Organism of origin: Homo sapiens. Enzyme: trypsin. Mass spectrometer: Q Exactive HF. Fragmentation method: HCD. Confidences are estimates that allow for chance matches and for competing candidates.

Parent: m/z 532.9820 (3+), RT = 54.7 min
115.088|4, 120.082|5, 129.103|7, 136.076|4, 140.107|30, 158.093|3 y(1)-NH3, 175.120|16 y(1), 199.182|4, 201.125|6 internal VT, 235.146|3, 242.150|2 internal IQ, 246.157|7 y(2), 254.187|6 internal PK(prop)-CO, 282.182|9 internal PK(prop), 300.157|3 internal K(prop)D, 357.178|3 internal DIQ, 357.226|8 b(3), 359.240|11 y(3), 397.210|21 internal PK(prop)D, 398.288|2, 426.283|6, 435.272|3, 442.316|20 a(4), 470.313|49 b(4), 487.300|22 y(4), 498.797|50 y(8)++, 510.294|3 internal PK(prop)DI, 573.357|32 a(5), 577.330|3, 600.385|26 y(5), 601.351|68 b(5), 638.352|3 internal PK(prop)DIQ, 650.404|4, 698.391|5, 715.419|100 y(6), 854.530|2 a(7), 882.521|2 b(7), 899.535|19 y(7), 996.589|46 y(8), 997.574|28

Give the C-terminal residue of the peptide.
R (arginine).

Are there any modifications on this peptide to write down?
Yes, it carries propionylation on K7.

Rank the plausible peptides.
#1 RVTIMPK(prop)DIQLAR (90%)

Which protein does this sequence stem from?
Histone H3.3 (H3-3A, P84243), residues 117 to 129; number of other genes with the same peptide: 4.

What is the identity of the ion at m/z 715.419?
The signal at m/z 715.419 corresponds to y(6), namely the last 6 residues (DIQLAR), charge 1+.